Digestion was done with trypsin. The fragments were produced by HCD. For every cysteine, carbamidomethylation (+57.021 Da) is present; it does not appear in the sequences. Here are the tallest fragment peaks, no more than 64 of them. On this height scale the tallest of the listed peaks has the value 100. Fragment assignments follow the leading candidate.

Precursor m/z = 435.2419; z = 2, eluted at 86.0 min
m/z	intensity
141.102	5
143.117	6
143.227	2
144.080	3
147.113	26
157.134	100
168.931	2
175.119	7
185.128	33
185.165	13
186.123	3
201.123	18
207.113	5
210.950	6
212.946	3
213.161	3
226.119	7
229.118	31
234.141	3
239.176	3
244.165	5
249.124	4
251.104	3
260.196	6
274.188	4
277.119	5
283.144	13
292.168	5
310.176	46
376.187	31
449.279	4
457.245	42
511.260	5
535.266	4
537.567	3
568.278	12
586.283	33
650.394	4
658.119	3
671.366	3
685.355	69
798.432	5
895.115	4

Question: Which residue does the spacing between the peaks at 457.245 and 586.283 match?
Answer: Gap 129.038: glutamate (E), residue mass 129.043.

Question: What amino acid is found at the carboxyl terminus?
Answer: K, that is, lysine.

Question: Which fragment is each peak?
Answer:
- y1 +K, 147.113
- y2 +Y, 310.176
- y3 +F, 457.245
- y4 +E, 586.283
- y5 +V, 685.355
- b2 +AL, 185.128
- y2-H2O, 292.168
- y4-H2O, 568.278
- a2, 157.134
- int(LV-CO), 185.165
- int(VE-CO), 201.123
- int(LV), 213.161
- int(VE), 229.118
- int(EF-CO), 249.124
- int(EF), 277.119
- int(VEF), 376.187

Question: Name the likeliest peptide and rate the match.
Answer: ALVEFYK
Assignment confidence: 99%
Next best: -

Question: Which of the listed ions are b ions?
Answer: b2.

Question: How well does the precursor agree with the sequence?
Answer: Using the theoretical m/z of 435.2420, one obtains an error of -0.2 ppm.

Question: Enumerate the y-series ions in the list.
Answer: y1, y2, y3, y4 and y5.

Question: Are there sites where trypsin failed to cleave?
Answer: No, none.